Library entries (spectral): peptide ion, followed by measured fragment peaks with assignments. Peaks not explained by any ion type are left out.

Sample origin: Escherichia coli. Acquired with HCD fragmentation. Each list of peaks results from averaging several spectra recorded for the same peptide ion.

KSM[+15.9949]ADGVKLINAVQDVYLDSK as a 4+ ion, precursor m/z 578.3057
101.071 68 imm Q
129.102 821 y1-H2O
130.086 315 y1-NH3
136.076 999 imm Y
147.113 472 y1
234.145 297 y2
285.156 274 int. NAV
341.218 506 int. LIN
349.172 236 y3
378.168 74 int. DVY
398.242 73 int. INAV
412.256 324 int. LINA
462.256 272 y4
506.222 83 int. QDVY
625.319 470 y5
724.383 189 y6
839.415 308 y7
949.464 73 y8-H2O
950.446 237 y8-NH3
967.474 481 y8
1066.540 317 y9
1137.578 223 y10
1234.586 94 y11-NH3
1251.621 399 y11
Confidence: 99%

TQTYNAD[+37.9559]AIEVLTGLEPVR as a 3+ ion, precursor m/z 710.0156
101.071 174 imm Q
102.055 187 imm E
112.087 111 imm R-NH3
136.076 319 imm Y
158.093 140 y1-NH3
175.119 886 y1
212.104 105 b2-H2O
213.088 123 b2-NH3
230.114 518 b2
257.162 93 y2-NH3
331.161 80 b3
354.214 523 y3-NH3
371.240 821 y3
500.281 204 y4
670.390 635 y6
771.436 999 y7
884.522 510 y8
949.970 76 y17²⁺
1145.453 79 b10
Confidence: 99%

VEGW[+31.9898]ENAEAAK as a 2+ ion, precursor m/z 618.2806
102.055 250 imm E
115.087 35 int. AA-CO
129.102 342 y1-H2O
130.086 165 y1-NH3
143.081 30 int. AA
147.113 339 y1
158.092 70 int. NA-CO
159.077 65 int. EG-CO
169.061 82 int. EG-H2O
186.087 120 int. NA
187.071 78 int. EG
200.140 76 y2-H2O
201.123 999 a2
218.150 231 y2
226.082 40 int. EN-H2O
229.118 477 b2
244.093 60 int. EN
248.103 39 int. GW[+31.9898]-CO
276.098 75 int. GW[+31.9898]
286.140 98 b3
289.187 295 y3
348.120 37 int. W[+31.9898]E
386.167 55 int. NAEA
400.220 72 y4-H2O
418.230 161 y4
489.267 160 y5
586.282 44 y6-NH3
603.310 206 y6
714.343 65 y7-H2O
715.337 38 y7-H2O M+1
732.352 231 y7
933.399 44 y8-NH3
950.425 34 y8
1007.443 248 y9
1136.486 66 y10
Confidence: 99%

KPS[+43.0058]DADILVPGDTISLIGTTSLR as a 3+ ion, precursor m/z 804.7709
155.081 104 int. PG
175.119 127 y1
270.108 280 int. PGD
288.204 41 y2
371.157 279 int. PGDT
375.237 84 y3
441.267 27 int. DILV
476.283 90 y4
484.241 88 int. PGDTI
571.273 123 int. PGDTIS
577.330 205 y5
616.345 52 y6-H2O
617.329 35 y6-NH3
634.352 999 y6
640.258 28 b6-NH3
657.282 54 b6
706.891 60 y14-H2O²⁺
715.898 191 y14²⁺
729.431 51 y7-H2O
747.436 588 y7
770.367 95 b7
855.456 25 a8
860.523 212 y8
866.424 30 b8-NH3
883.452 96 b8
929.544 59 y9-H2O
930.532 27 y9-NH3
947.552 710 y9
964.501 44 b9-H2O
965.496 111 b9-NH3
982.521 309 b9
1060.634 109 y10
1161.697 53 y11
1333.734 49 y13
1334.669 57 b13-H2O
1352.663 28 b13
1412.765 27 y14-H2O
1430.789 178 y14
1534.765 34 b15-H2O
Confidence: 99%

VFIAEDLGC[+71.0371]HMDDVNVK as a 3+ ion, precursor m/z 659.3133
102.055 56 imm E
104.053 68 imm M
110.072 65 imm H
120.081 999 imm F
129.102 238 y1-H2O
130.087 117 y1-NH3
147.113 182 y1
219.149 550 a2
246.181 69 y2
247.144 367 b2
316.114 119 int. AED
343.197 35 y3-NH3
360.226 97 b3
459.293 75 y4
594.760 69 y10²⁺
651.302 97 y11²⁺
708.813 56 y12²⁺
773.341 75 y13²⁺
773.832 47 y13²⁺ M+1
808.855 160 b14²⁺
820.386 73 y7
865.402 77 y15²⁺
957.446 68 y8
1188.512 81 y10
Confidence: 99%